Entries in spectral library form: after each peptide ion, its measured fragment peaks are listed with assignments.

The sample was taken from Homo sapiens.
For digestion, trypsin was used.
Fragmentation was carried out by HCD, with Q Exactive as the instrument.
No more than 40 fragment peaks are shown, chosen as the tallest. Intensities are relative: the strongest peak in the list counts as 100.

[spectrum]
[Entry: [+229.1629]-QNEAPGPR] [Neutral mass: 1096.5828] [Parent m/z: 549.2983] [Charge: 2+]
Product m/z | Abundance | annotation
--- | --- | ---
941.464 | 100 | 
601.314 | 72 | b3
409.219 | 59 | y4-NH3
230.170 | 58 | cleaved tag
497.285 | 50 | y5
672.353 | 42 | b4
940.464 | 38 | 
426.246 | 35 | y4
573.322 | 33 | a3
255.144 | 32 | y2-NH3
175.119 | 32 | y1
358.229 | 30 | b1
740.368 | 25 | y7
248.181 | 19 | 
472.273 | 19 | b2
330.234 | 19 | a1
826.421 | 17 | b6
366.214 | 11 | 
939.461 | 10 | 
242.178 | 10 | 
272.171 | 9 | y2
269.161 | 9 | 
626.327 | 9 | y6
212.140 | 8 | 
158.093 | 8 | y1-NH3
188.160 | 8 | 
155.082 | 7 | int(PG)
312.167 | 7 | y3-NH3
540.783 | 7 | precursor-NH3++
644.655 | 6 | 
247.196 | 6 | 
961.827 | 6 | 
1040.132 | 5 | 
644.359 | 5 | a4
646.178 | 5 | 
535.623 | 5 | 
420.895 | 4 | 
277.695 | 4 | 
301.159 | 4 | 
348.272 | 4 | 
P(correct): 99%